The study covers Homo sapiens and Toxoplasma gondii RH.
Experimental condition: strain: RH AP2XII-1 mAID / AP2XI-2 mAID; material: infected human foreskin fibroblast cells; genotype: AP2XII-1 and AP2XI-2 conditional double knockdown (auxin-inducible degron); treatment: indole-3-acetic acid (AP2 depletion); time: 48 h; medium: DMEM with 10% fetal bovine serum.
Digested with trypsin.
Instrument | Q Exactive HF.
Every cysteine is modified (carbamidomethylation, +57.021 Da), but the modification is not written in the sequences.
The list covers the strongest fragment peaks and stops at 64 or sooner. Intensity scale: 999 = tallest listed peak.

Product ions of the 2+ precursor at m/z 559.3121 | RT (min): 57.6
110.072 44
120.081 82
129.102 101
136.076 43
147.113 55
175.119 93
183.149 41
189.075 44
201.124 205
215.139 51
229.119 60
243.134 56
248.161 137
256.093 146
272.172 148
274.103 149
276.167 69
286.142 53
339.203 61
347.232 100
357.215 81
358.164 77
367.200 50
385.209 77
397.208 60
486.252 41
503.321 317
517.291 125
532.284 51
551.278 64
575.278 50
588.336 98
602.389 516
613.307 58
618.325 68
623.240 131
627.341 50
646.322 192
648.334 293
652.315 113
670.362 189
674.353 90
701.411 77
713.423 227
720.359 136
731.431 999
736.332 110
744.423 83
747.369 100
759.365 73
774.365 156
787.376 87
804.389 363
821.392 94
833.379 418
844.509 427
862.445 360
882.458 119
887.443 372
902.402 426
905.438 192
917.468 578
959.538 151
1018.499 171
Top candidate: ASDIEVGVVTK (confidence 99%)
Monoisotopic mass: 1116.6027 Da; Intensity explained: 35%; Cleavages seen: 8 of 10; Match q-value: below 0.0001; Protein match: Proteasome subunit alpha type 6, putative (BN1205_102380, B9PPF2); Residues: 219-229; Residues the ladder does not order: A1-S2, G7-V8
Interpreted peaks: 147.113 = y1; 248.161 = y2; 347.232 = y3; 503.321 = y5; 602.389 = y6; 731.431 = y7; 844.509 = y8; 959.538 = y9; 274.103 = b3; 129.102 = y1-H2O; 713.423 = y7-H2O; 357.215 = y7-H2O++; 256.093 = b3-H2O; 286.142 = int(EVG); 358.164 = int(DIE); 385.209 = int(EVGV)